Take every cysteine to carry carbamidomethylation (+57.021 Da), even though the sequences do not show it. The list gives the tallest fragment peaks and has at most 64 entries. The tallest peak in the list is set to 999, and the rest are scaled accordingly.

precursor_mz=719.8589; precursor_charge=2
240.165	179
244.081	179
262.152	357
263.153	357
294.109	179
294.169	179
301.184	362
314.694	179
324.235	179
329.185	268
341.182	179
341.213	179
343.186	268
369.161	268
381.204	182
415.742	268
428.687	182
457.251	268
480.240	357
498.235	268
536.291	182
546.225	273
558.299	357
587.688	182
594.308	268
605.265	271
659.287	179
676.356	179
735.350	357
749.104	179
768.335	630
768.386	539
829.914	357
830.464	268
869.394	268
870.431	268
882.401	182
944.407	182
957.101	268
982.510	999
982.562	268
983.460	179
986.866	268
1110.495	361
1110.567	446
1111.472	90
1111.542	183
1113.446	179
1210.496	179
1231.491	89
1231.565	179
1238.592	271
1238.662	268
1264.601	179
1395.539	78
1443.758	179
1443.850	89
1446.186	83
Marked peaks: y2 262.152, a4 301.184, b4 329.185, b5 457.251, y5 605.265, y6 768.335, y7 869.394, y8 982.510, y9 1110.567, y11 1238.592, b12 1264.601
Call: LSGAQLTYDIDSR
Match confidence: 99%
Also possible: none found
Chemical formula: C61H99N17O23
Monoisotopic mass: 1437.7100 Da
Mass error: -4.7 ppm
Cleavages seen: 8 of 12
Source protein: Enhancer of mRNA-decapping protein 4 WD40 repeat region domain-containing protein (COLO4_07762, A0A1R3KIQ7)
Location: 148-160
Species: Corchorus olitorius
Neutral mass: 1437.703 Da
Stretches of unproven order: L1-S2, G3-A4, D9-D11

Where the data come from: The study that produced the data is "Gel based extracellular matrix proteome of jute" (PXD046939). Sample species: Corchorus olitorius. Experimental condition: strain: O-4; material: seedling. Protease for the digest: trypsin. The spectra were recorded on TripleTOF 6600.